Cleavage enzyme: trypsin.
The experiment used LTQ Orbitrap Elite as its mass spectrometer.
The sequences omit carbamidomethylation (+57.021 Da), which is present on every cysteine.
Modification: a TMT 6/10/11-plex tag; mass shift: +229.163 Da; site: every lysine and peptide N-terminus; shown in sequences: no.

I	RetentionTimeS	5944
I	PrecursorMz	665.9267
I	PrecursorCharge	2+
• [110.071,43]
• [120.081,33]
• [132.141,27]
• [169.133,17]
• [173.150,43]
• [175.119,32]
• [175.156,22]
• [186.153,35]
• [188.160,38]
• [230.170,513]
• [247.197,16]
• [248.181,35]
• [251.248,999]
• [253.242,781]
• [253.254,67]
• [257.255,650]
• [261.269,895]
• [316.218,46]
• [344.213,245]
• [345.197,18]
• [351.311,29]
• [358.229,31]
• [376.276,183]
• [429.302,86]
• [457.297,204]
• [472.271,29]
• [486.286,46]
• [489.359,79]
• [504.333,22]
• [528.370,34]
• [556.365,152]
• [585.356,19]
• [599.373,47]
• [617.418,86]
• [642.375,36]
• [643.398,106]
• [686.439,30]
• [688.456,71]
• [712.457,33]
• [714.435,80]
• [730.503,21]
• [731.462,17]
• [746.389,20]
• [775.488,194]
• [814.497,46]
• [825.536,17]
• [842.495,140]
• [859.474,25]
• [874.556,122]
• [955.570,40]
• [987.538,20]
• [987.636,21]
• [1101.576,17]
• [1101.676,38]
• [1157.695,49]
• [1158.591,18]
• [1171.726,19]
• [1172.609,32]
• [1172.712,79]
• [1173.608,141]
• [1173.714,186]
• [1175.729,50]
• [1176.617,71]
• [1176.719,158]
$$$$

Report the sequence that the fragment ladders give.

The precursor ion at m/z 665.9267 carries charge 2+, so its neutral mass is 1329.839 Da.

Beginning at water plus a proton (19.018), read the y ions from the C-terminus:
y1 376.276: +357.258 = K(+229.16)
y2 489.359: +113.083 = L/I
y3 617.418: +128.059 = Q
y4 688.456: +71.038 = A
y5 775.488: +87.032 = S
y6 874.556: +99.068 = V
y7 987.636: +113.080 = L/I
The last y ion falls 343.21 short of MH+, which corresponds to N with the terminal +229.16

b ions read from the N-terminal end; the starting point is a proton (1.007):
b1 344.213: +343.206 = N with the terminal +229.16
b2 457.297: +113.084 = L/I
b3 556.365: +99.068 = V
b4 643.398: +87.033 = S
b5 714.435: +71.037 = A
b6 842.495: +128.060 = Q
b7 955.570: +113.075 = L/I
MH+ - H2O - last b ion: 357.27 = K(+229.16)

Answer: the peptide is NLVSAQIK, with calculated mass 1329.839 Da. The mass differences alone cannot distinguish L from I.

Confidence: 99%
Identified fragments: 230.170 [cleaved tag], 316.218 [a1], 344.213 [b1], 376.276 [y1], 429.302 [a2], 457.297 [b2], 489.359 [y2], 528.370 [a3], 556.365 [b3], 617.418 [y3], 643.398 [b4], 686.439 [a5], 688.456 [y4], 714.435 [b5], 775.488 [y5], 814.497 [a6], 842.495 [b6], 874.556 [y6], 955.570 [b7], 987.636 [y7]